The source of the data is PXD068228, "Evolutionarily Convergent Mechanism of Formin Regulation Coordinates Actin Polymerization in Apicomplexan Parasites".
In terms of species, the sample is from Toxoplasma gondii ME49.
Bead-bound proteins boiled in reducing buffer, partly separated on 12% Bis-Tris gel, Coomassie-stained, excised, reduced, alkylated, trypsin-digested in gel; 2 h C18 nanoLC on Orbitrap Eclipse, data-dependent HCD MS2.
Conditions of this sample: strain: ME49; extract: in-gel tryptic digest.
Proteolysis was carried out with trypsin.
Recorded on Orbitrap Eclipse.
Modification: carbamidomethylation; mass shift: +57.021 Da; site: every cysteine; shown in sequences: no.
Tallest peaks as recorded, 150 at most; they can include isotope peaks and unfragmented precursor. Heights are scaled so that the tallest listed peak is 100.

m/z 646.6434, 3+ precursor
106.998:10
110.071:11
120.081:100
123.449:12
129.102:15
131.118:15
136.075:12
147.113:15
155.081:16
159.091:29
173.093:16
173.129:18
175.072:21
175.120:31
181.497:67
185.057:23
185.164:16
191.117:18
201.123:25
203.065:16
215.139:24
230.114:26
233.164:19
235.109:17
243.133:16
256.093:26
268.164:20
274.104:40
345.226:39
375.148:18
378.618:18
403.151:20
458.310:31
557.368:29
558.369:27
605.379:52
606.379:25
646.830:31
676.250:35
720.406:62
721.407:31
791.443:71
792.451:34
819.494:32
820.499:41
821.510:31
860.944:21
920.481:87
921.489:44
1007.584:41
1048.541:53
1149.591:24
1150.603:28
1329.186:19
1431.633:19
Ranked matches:
- DSAESDAITQEADFLGIR, probability 0.99
PTMs: none; Precursor mass error: +3.6 ppm; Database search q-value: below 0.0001; From protein: Kelch repeat and K+ channel tetramerisation domain containing protein (TGME49_262150, S8F4L7); Location: 513-530; Order not shown by the fragments: D1-S2, S5-A7, G16-I17
Interpreted peaks:
175.120	y1
345.226	y3
458.310	y4
605.379	y5
720.406	y6
791.443	y7
920.481	y8
1048.541	y9
1149.591	y10
203.065	b2
274.104	b3
403.151	b4
676.250	b7
185.057	b2-H2O
256.093	b3-H2O
175.072	a2
215.139	int. IT
230.114	int. TQ
120.081	F immonium
606.379	y5+i
721.407	y6+i
792.451	y7+i
921.489	y8+i
1150.603	y10+i